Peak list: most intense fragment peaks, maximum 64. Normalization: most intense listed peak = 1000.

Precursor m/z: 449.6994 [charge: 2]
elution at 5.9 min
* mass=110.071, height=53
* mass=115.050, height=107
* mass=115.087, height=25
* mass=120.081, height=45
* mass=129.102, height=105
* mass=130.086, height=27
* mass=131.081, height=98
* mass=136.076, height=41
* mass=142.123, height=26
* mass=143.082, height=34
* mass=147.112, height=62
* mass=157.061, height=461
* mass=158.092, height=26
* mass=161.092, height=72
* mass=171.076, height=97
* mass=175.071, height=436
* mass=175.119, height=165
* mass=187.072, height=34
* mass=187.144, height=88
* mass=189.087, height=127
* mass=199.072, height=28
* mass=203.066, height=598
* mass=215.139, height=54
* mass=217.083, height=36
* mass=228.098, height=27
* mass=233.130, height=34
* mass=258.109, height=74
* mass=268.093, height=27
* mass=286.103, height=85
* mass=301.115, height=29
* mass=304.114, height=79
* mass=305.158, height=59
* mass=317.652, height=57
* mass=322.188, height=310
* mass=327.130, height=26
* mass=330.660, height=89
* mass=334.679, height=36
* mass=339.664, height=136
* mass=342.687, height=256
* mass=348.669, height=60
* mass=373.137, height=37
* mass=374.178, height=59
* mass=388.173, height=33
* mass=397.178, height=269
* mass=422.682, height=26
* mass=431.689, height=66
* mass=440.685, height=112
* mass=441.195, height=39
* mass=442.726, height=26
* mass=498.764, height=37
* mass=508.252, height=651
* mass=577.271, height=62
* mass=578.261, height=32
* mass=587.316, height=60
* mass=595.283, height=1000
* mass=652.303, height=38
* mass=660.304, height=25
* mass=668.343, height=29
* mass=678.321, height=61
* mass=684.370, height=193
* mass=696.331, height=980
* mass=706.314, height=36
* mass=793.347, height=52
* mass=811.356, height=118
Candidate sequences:
1) SDTSGEFR (confidence 99%)
Formula: C36H55N11O16 | Bond coverage: 6 of 7 | Order taken from the database: G5-E6
Peak annotations: 175.119 = y1, 322.188 = y2, 508.252 = y4, 595.283 = y5, 696.331 = y6, 348.669 = y6++, 811.356 = y7, 203.066 = b2, 304.114 = b3, 158.092 = y1-NH3, 305.158 = y2-NH3, 577.271 = y5-H2O, 578.261 = y5-NH3, 678.321 = y6-H2O, 339.664 = y6-H2O++, 793.347 = y7-H2O, 397.178 = y7-H2O++, 286.103 = b3-H2O, 373.137 = b4-H2O, 175.071 = a2, 161.092 = internal TS-CO, 171.076 = internal TS-H2O, 187.072 = internal GE, 189.087 = internal TS, 199.072 = internal DT-H2O, 217.083 = internal DT, 120.081 = imm. F

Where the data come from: The sample derives from Scophthalmus maximus. Recorded for this sample: material: liver lipid droplets; time: 48 hours post-injection; treatment: PBS injection (control). The proteins were cleaved with trypsin. Setup: Q Exactive HF, HCD.